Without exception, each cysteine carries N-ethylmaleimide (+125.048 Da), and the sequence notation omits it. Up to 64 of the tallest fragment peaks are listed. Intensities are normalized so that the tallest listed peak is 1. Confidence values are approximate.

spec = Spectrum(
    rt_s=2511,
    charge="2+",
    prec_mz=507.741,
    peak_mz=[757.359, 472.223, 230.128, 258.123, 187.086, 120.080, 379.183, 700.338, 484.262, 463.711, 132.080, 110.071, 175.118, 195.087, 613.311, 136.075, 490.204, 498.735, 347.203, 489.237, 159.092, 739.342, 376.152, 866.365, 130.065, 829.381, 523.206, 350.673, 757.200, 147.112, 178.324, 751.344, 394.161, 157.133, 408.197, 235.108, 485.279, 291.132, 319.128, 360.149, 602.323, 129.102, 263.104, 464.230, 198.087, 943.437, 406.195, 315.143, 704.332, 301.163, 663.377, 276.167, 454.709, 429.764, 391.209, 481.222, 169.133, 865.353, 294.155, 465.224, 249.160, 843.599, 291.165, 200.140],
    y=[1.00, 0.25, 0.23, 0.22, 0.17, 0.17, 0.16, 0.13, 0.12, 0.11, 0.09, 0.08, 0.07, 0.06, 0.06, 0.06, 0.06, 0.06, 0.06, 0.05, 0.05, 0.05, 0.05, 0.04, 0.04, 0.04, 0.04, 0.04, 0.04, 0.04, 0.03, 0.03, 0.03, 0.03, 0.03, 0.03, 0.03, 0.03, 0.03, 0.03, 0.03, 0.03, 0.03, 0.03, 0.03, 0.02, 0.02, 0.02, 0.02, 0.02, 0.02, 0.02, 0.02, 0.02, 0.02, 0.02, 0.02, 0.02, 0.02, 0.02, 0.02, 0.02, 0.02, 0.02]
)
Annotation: [(757.359, "y7"), (472.223, "y8(2+)"), (230.128, "a2"), (258.123, "b2"), (379.183, "y7(2+)"), (700.338, "y6"), (484.262, "y4"), (463.711, "y8-17(2+)"), (110.071, "Imm-H"), (175.118, "y1"), (498.735, "p-18(2+)"), (347.203, "y3"), (159.092, "Imm-W"), (739.342, "y7-18"), (350.673, "y6(2+)"), (943.437, "y8"), (315.143, "b3"), (276.167, "y2")]
Rank 1: AWGSEHATR
Conf.: 0.99
Alternative assignments: none in contention
Chemical formula: C43H63N15O14
Bond coverage: 7 of 8
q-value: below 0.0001
Order not shown by the fragments: S4-E5

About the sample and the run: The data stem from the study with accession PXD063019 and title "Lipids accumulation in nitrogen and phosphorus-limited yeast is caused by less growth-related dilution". Organisms in this study: Yarrowia lipolytica and Rhodotorula toruloides. Recorded for this sample: strain: IFO0880; material: cells; method: label-free data-dependent acquisition, Orbitrap Fusion Lumos. Proteins were subjected to digestion with trypsin. Fragmentation | HCD.